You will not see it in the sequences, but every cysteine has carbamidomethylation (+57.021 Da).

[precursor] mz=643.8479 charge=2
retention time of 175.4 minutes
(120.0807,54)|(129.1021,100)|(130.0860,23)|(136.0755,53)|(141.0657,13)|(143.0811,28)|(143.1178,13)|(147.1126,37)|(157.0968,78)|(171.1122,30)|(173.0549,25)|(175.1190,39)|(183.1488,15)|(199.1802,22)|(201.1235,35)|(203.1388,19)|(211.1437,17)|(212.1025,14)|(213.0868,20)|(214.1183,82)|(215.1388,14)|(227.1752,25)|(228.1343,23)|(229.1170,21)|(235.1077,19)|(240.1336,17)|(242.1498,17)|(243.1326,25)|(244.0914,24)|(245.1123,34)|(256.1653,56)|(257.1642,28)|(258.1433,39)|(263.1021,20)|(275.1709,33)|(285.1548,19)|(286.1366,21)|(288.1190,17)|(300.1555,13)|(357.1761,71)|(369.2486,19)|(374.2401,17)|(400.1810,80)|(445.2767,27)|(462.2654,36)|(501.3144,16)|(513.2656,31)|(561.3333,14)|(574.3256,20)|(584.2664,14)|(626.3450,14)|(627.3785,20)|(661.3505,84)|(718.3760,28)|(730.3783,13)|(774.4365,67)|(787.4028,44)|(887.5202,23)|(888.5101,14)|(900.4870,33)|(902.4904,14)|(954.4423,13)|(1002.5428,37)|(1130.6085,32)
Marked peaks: 147.1126 is y1; 275.1709 is y2; 374.2401 is y3; 445.2767 is y4; 574.3256 is y5; 661.3505 is y6; 774.4365 is y7; 887.5202 is y8; 1002.5428 is y9; 1130.6085 is y11; 157.0968 is b1; 214.1183 is b2; 285.1548 is b3; 400.1810 is b4; 513.2656 is b5; 626.3450 is b6; 130.0860 is y1-17; 258.1433 is y2-17; 129.1021 is a1; 257.1642 is a3; 143.1178 is internal-AV-28; 171.1122 is internal-AV; 199.1802 is internal-LL-28; 201.1235 is internal-LS; 227.1752 is internal-LL; 228.1343 is internal-VQ; 229.1170 is internal-DL; 244.0914 is internal-GAD; 288.1190 is internal-SEA; 300.1555 is internal-ADL; 357.1761 is internal-GADL
Peptide candidates:
  [Carbamyl]-LGADLLSEAVQK, probability 99%
Chemical formula: C55H95N15O20; Calculated mass: 1285.6878 Da; Error: -5.1 ppm; Matched intensity: 59%; Protein: Probable ATP-dependent RNA helicase DDX59 (DDX59, Q5T1V6); Location: 455-466; Organism: Homo sapiens; Measured neutral mass: 1285.681 Da; Order not fixed by the main ion series: none

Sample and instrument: organism=Homo sapiens. The sample: run type: fraction series; strain: HEK293; material: cells; dose: 250 µg peptide; fraction: 01. Proteins were subjected to digestion with trypsin. Fragmentation method: HCD.